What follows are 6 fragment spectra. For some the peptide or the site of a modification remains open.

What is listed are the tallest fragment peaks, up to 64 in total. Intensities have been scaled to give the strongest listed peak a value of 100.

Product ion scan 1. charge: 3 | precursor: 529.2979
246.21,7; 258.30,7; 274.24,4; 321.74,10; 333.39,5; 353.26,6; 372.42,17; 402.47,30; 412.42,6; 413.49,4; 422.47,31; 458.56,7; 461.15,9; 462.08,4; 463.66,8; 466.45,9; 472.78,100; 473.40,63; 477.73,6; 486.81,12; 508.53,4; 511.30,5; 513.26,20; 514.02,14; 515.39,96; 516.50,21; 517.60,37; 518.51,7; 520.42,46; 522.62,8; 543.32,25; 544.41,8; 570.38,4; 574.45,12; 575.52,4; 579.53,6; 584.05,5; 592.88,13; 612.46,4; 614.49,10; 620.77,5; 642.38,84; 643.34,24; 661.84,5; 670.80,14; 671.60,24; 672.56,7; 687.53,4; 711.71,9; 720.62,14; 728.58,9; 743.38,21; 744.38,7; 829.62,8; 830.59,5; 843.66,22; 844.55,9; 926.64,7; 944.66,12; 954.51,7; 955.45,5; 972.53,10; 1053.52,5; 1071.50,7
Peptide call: KGDEIVTN(deam)GGVIGVVK
P(correct): 98%
Mods: deamidation on N8; Elemental formula: C69H120N18O24
Peak identities:
246.21,7 [y_2+]; 258.30,7 [y_5++]; 274.24,4 [unknown]; 321.74,10 [b_6++]; 333.39,5 [unknown]; 353.26,6 [unknown]; 372.42,17 [b_7++]; 402.47,30 [y_4+]; 412.42,6 [unknown]; 413.49,4 [unknown]; 422.47,31 [y_9++]; 458.56,7 [unknown]; 461.15,9 [unknown]; 462.08,4 [unknown]; 463.66,8 [unknown]; 466.45,9 [unknown]; 472.78,100 [y_10++]; 473.40,63 [unknown]; 477.73,6 [unknown]; 486.81,12 [b_10++]; 508.53,4 [unknown]; 511.30,5 [unknown]; 513.26,20 [unknown]; 514.02,14 [unknown]; 515.39,96 [y_5+]; 516.50,21 [y_5+ 13C]; 517.60,37 [unknown]; 518.51,7 [unknown]; 520.42,46 [unknown]; 522.62,8 [y_11++]; 543.32,25 [b_5+]; 544.41,8 [b_5+ 13C]; 570.38,4 [unknown]; 574.45,12 [unknown]; 575.52,4 [unknown]; 579.53,6 [unknown]; 584.05,5 [unknown]; 592.88,13 [b_12++]; 612.46,4 [unknown]; 614.49,10 [y_6+]; 620.77,5 [unknown]; 642.38,84 [b_6+]; 643.34,24 [unknown]; 661.84,5 [unknown]; 670.80,14 [b_14++]; 671.60,24 [y_7+]; 672.56,7 [y_7+ 13C]; 687.53,4 [unknown]; 711.71,9 [unknown]; 720.62,14 [b_15++ or y_15-H2O++]; 728.58,9 [y_8+]; 743.38,21 [b_7+]; 744.38,7 [b_7+ 13C]; 829.62,8 [unknown]; 830.59,5 [unknown]; 843.66,22 [y_9+]; 844.55,9 [y_9+ 13C]; 926.64,7 [unknown]; 944.66,12 [y_10+]; 954.51,7 [b_10-H2O+]; 955.45,5 [unknown]; 972.53,10 [b_10+]; 1053.52,5 [unknown]; 1071.50,7 [b_11+]

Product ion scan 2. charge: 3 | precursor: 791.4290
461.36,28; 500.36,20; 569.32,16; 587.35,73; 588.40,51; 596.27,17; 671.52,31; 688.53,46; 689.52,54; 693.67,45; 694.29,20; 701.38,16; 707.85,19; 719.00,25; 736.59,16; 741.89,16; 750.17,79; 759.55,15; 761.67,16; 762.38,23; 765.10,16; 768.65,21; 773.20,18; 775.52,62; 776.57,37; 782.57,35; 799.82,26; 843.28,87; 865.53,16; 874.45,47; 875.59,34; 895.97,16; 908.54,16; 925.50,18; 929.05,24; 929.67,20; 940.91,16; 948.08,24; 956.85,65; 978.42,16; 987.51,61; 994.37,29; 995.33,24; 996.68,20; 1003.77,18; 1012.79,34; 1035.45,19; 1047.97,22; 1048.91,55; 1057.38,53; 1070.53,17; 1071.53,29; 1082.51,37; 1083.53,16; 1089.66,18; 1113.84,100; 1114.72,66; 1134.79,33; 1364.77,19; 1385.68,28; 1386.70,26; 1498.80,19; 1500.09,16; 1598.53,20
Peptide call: YIIAPN(deam)GLQVGEEIVSGNSVAIK
P(correct): 80%
Could also be: another sequence or form [20%]
Peak identities:
461.36,28 [b_4+]; 500.36,20 [y_5-NH3+]; 569.32,16 [unknown]; 587.35,73 [unknown]; 588.40,51 [unknown]; 596.27,17 [unknown]; 671.52,31 [unknown]; 688.53,46 [y_7+]; 689.52,54 [unknown]; 693.67,45 [b_13++]; 694.29,20 [unknown]; 701.38,16 [y_14++]; 707.85,19 [unknown]; 719.00,25 [unknown]; 736.59,16 [unknown]; 741.89,16 [unknown]; 750.17,79 [b_14++]; 759.55,15 [unknown]; 761.67,16 [unknown]; 762.38,23 [unknown]; 765.10,16 [unknown]; 768.65,21 [unknown]; 773.20,18 [unknown]; 775.52,62 [y_8+]; 776.57,37 [y_8+ 13C]; 782.57,35 [unknown]; 799.82,26 [b_15++]; 843.28,87 [b_16++ or b_8+]; 865.53,16 [unknown]; 874.45,47 [y_9+]; 875.59,34 [y_9+ 13C]; 895.97,16 [unknown]; 908.54,16 [unknown]; 925.50,18 [unknown]; 929.05,24 [unknown]; 929.67,20 [unknown]; 940.91,16 [unknown]; 948.08,24 [unknown]; 956.85,65 [y_19++]; 978.42,16 [unknown]; 987.51,61 [y_10+]; 994.37,29 [unknown]; 995.33,24 [unknown]; 996.68,20 [unknown]; 1003.77,18 [unknown]; 1012.79,34 [b_20-H2O++]; 1035.45,19 [unknown]; 1047.97,22 [unknown]; 1048.91,55 [y_21++]; 1057.38,53 [b_21++]; 1070.53,17 [b_10+]; 1071.53,29 [unknown]; 1082.51,37 [unknown]; 1083.53,16 [unknown]; 1089.66,18 [unknown]; 1113.84,100 [b_22++]; 1114.72,66 [unknown]; 1134.79,33 [unknown]; 1364.77,19 [unknown]; 1385.68,28 [b_13+]; 1386.70,26 [b_13+ 13C]; 1498.80,19 [b_14+]; 1500.09,16 [unknown]; 1598.53,20 [unknown]

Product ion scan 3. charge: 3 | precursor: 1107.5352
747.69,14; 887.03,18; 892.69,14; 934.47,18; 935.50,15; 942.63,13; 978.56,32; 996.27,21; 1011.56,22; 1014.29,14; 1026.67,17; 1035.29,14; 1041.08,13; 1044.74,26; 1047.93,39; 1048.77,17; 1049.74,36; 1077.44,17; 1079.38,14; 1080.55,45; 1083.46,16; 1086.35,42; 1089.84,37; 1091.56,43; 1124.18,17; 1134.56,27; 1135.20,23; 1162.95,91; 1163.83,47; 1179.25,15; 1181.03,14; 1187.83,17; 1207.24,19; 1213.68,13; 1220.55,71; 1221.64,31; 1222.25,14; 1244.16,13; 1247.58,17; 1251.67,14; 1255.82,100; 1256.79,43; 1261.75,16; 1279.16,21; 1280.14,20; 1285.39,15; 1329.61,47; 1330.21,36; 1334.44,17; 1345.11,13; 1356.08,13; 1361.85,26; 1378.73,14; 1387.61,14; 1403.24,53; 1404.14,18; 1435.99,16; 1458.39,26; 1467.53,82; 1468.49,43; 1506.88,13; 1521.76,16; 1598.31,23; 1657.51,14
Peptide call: DTGIEM(ox)FADGATNVVTTN(deam)AYLANVAYKPNDK
P(correct): 25%
Could also be: DTGIEM(ox)FADGATNVVTTNAYLAN(deam)VAYKPNDK [25%]; DTGIEM(ox)FADGATNVVTTNAYLANVAYKPN(deam)DK [15%]; DTGIEM(ox)FADGATN(deam)VVTTNAYLANVAYKPNDK [10%]; another sequence or form [25%]
Peak identities (top candidate):
747.69,14 [unknown]; 887.03,18 [y_25+++]; 892.69,14 [y_16++]; 934.47,18 [y_8+]; 935.50,15 [unknown]; 942.63,13 [unknown]; 978.56,32 [unknown]; 996.27,21 [b_9+]; 1011.56,22 [unknown]; 1014.29,14 [unknown]; 1026.67,17 [unknown]; 1035.29,14 [unknown]; 1041.08,13 [unknown]; 1044.74,26 [unknown]; 1047.93,39 [unknown]; 1048.77,17 [unknown]; 1049.74,36 [unknown]; 1077.44,17 [unknown]; 1079.38,14 [unknown]; 1080.55,45 [unknown]; 1083.46,16 [unknown]; 1086.35,42 [unknown]; 1089.84,37 [unknown]; 1091.56,43 [unknown]; 1124.18,17 [unknown]; 1134.56,27 [y_21++]; 1135.20,23 [unknown]; 1162.95,91 [y_22++]; 1163.83,47 [unknown]; 1179.25,15 [unknown]; 1181.03,14 [unknown]; 1187.83,17 [unknown]; 1207.24,19 [unknown]; 1213.68,13 [unknown]; 1220.55,71 [y_23++]; 1221.64,31 [unknown]; 1222.25,14 [unknown]; 1244.16,13 [unknown]; 1247.58,17 [unknown]; 1251.67,14 [unknown]; 1255.82,100 [y_24++]; 1256.79,43 [unknown]; 1261.75,16 [unknown]; 1279.16,21 [b_25++]; 1280.14,20 [unknown]; 1285.39,15 [unknown]; 1329.61,47 [y_25++]; 1330.21,36 [unknown]; 1334.44,17 [unknown]; 1345.11,13 [unknown]; 1356.08,13 [unknown]; 1361.85,26 [unknown]; 1378.73,14 [y_12-NH3+]; 1387.61,14 [unknown]; 1403.24,53 [y_26++]; 1404.14,18 [unknown]; 1435.99,16 [unknown]; 1458.39,26 [unknown]; 1467.53,82 [y_27++]; 1468.49,43 [unknown]; 1506.88,13 [unknown]; 1521.76,16 [unknown]; 1598.31,23 [unknown]; 1657.51,14 [unknown]

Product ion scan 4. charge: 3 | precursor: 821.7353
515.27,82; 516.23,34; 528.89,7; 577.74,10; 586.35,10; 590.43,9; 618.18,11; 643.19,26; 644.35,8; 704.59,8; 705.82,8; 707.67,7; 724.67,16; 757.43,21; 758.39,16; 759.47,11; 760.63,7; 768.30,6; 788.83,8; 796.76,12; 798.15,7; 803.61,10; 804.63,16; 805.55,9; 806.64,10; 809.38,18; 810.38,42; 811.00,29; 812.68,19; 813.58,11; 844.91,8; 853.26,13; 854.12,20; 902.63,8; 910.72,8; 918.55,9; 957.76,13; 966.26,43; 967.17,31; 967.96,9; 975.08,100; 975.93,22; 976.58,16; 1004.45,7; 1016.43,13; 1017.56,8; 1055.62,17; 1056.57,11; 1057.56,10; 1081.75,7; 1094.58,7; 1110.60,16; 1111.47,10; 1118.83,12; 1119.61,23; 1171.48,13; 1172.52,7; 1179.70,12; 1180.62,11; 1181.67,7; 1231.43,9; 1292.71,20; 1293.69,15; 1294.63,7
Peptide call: LIDFLREEYIN(deam)NNANQPNER
P(correct): 45%
Could also be: LIDFLREEYINNN(deam)ANQPNER [30%]; LIDFLREEYINN(deam)NANQPNER [15%]
Peak identities (top candidate):
515.27,82 [y_4+]; 516.23,34 [y_4+ 13C]; 528.89,7 [y_9++]; 577.74,10 [unknown]; 586.35,10 [y_10++]; 590.43,9 [b_9++]; 618.18,11 [unknown]; 643.19,26 [y_5+ or y_11++]; 644.35,8 [unknown]; 704.59,8 [b_11++]; 705.82,8 [unknown]; 707.67,7 [unknown]; 724.67,16 [y_12++]; 757.43,21 [y_6+]; 758.39,16 [unknown]; 759.47,11 [unknown]; 760.63,7 [unknown]; 768.30,6 [unknown]; 788.83,8 [y_13++]; 796.76,12 [unknown]; 798.15,7 [unknown]; 803.61,10 [unknown]; 804.63,16 [unknown]; 805.55,9 [unknown]; 806.64,10 [unknown]; 809.38,18 [unknown]; 810.38,42 [unknown]; 811.00,29 [unknown]; 812.68,19 [unknown]; 813.58,11 [unknown]; 844.91,8 [unknown]; 853.26,13 [y_14++]; 854.12,20 [b_14++]; 902.63,8 [unknown]; 910.72,8 [unknown]; 918.55,9 [unknown]; 957.76,13 [unknown]; 966.26,43 [unknown]; 967.17,31 [unknown]; 967.96,9 [unknown]; 975.08,100 [b_16++]; 975.93,22 [unknown]; 976.58,16 [unknown]; 1004.45,7 [unknown]; 1016.43,13 [b_8+]; 1017.56,8 [b_8+ 13C]; 1055.62,17 [unknown]; 1056.57,11 [unknown]; 1057.56,10 [unknown]; 1081.75,7 [unknown]; 1094.58,7 [unknown]; 1110.60,16 [unknown]; 1111.47,10 [unknown]; 1118.83,12 [unknown]; 1119.61,23 [unknown]; 1171.48,13 [y_10+]; 1172.52,7 [y_10+ 13C]; 1179.70,12 [b_9+]; 1180.62,11 [b_9+ 13C]; 1181.67,7 [unknown]; 1231.43,9 [unknown]; 1292.71,20 [b_10+]; 1293.69,15 [b_10+ 13C]; 1294.63,7 [unknown]

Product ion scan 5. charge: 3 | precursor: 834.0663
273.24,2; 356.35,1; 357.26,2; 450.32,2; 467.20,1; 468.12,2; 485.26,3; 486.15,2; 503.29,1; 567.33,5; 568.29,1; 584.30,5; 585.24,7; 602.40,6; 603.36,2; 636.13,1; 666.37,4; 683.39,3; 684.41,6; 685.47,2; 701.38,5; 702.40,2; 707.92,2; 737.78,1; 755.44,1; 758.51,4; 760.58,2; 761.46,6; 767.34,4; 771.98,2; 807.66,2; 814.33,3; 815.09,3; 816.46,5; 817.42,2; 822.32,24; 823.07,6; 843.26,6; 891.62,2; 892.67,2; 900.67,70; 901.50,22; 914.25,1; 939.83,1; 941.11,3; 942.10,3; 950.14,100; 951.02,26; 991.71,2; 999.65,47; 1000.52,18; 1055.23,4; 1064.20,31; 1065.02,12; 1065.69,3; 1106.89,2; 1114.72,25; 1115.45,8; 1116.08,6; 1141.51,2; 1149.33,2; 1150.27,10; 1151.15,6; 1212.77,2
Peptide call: SNATEVVN(deam)GITYDIYSHASASTAK
P(correct): 50%
Could also be: another sequence or form [50%]
Peak identities:
273.24,2 [unknown]; 356.35,1 [unknown]; 357.26,2 [unknown]; 450.32,2 [unknown]; 467.20,1 [unknown]; 468.12,2 [unknown]; 485.26,3 [b_5-H2O+]; 486.15,2 [unknown]; 503.29,1 [unknown]; 567.33,5 [unknown]; 568.29,1 [unknown]; 584.30,5 [b_6-H2O+]; 585.24,7 [b_6-NH3+]; 602.40,6 [b_6+]; 603.36,2 [b_6+ 13C]; 636.13,1 [unknown]; 666.37,4 [unknown]; 683.39,3 [unknown]; 684.41,6 [b_7-NH3+]; 685.47,2 [b_7-NH3+ 13C]; 701.38,5 [b_7+]; 702.40,2 [b_7+ 13C]; 707.92,2 [unknown]; 737.78,1 [unknown]; 755.44,1 [unknown]; 758.51,4 [unknown]; 760.58,2 [unknown]; 761.46,6 [unknown]; 767.34,4 [y_22+++]; 771.98,2 [unknown]; 807.66,2 [unknown]; 814.33,3 [y_15++]; 815.09,3 [unknown]; 816.46,5 [b_8+]; 817.42,2 [b_8+ 13C]; 822.32,24 [unknown]; 823.07,6 [unknown]; 843.26,6 [y_16++]; 891.62,2 [unknown]; 892.67,2 [unknown]; 900.67,70 [y_17++]; 901.50,22 [unknown]; 914.25,1 [unknown]; 939.83,1 [unknown]; 941.11,3 [y_18-H2O++]; 942.10,3 [unknown]; 950.14,100 [y_18++]; 951.02,26 [unknown]; 991.71,2 [unknown]; 999.65,47 [y_19++]; 1000.52,18 [unknown]; 1055.23,4 [y_20-H2O++]; 1064.20,31 [y_20++]; 1065.02,12 [unknown]; 1065.69,3 [unknown]; 1106.89,2 [unknown]; 1114.72,25 [y_21++]; 1115.45,8 [unknown]; 1116.08,6 [unknown]; 1141.51,2 [unknown]; 1149.33,2 [unknown]; 1150.27,10 [y_22++]; 1151.15,6 [unknown]; 1212.77,2 [unknown]

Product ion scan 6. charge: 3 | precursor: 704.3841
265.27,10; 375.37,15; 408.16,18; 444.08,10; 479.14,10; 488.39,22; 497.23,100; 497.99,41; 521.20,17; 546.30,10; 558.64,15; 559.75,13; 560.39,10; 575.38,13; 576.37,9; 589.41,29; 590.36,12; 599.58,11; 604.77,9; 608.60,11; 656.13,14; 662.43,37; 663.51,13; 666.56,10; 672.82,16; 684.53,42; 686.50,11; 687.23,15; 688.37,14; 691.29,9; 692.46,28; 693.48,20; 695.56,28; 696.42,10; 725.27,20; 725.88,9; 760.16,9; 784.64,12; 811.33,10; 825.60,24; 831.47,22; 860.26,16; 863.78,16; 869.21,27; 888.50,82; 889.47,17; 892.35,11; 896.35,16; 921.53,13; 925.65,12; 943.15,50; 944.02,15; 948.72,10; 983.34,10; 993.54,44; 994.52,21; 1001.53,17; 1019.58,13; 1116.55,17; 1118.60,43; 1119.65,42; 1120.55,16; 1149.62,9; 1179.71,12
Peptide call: LLTYLKGN(deam)DVPAYSSLISR
P(correct): 95%
Mods: deamidation on N8; Elemental formula: C96H155N23O30
Peak identities:
265.27,10 [unknown]; 375.37,15 [y_3+]; 408.16,18 [unknown]; 444.08,10 [unknown]; 479.14,10 [unknown]; 488.39,22 [y_4+]; 497.23,100 [y_9++]; 497.99,41 [unknown]; 521.20,17 [unknown]; 546.30,10 [unknown]; 558.64,15 [unknown]; 559.75,13 [unknown]; 560.39,10 [unknown]; 575.38,13 [y_5+]; 576.37,9 [unknown]; 589.41,29 [unknown]; 590.36,12 [unknown]; 599.58,11 [unknown]; 604.77,9 [unknown]; 608.60,11 [b_11++]; 656.13,14 [unknown]; 662.43,37 [y_6+]; 663.51,13 [y_6+ 13C]; 666.56,10 [unknown]; 672.82,16 [unknown]; 684.53,42 [unknown]; 686.50,11 [unknown]; 687.23,15 [unknown]; 688.37,14 [unknown]; 691.29,9 [unknown]; 692.46,28 [unknown]; 693.48,20 [unknown]; 695.56,28 [unknown]; 696.42,10 [unknown]; 725.27,20 [unknown]; 725.88,9 [b_13++]; 760.16,9 [unknown]; 784.64,12 [unknown]; 811.33,10 [unknown]; 825.60,24 [y_7+]; 831.47,22 [unknown]; 860.26,16 [unknown]; 863.78,16 [unknown]; 869.21,27 [b_16++]; 888.50,82 [unknown]; 889.47,17 [unknown]; 892.35,11 [unknown]; 896.35,16 [unknown]; 921.53,13 [unknown]; 925.65,12 [b_17++]; 943.15,50 [y_17++]; 944.02,15 [unknown]; 948.72,10 [unknown]; 983.34,10 [unknown]; 993.54,44 [y_9+]; 994.52,21 [y_9+ 13C]; 1001.53,17 [b_9-H2O+]; 1019.58,13 [b_9+]; 1116.55,17 [unknown]; 1118.60,43 [b_10+]; 1119.65,42 [unknown]; 1120.55,16 [unknown]; 1149.62,9 [unknown]; 1179.71,12 [unknown]

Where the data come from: The study's record names Bathymodiolus thermophilus and Bathymodiolus azoricus. Recorded for this sample: material: gill tissue. Peptides were produced with trypsin as the protease. MS2 resolution: low (0.5 m/z tolerance).